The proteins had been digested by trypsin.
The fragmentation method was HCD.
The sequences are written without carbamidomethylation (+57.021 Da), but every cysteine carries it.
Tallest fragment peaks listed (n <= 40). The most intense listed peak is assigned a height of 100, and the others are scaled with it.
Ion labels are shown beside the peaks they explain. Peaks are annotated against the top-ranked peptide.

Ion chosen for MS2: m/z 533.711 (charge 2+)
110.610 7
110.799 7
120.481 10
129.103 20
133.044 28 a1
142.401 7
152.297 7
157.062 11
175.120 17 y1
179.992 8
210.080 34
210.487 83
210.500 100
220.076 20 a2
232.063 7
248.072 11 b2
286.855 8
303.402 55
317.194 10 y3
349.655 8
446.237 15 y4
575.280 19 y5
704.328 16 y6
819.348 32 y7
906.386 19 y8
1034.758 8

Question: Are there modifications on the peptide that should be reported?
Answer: Modifications to report: none.

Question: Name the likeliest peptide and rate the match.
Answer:
1. CSDEEEAAR, confident

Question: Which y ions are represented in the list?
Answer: y1, y3, y4, y5, y6, y7 and y8.

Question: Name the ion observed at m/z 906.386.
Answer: Ion y8 is the peak at m/z 906.386: the last 8 residues (SDEEEAAR), charge 1+.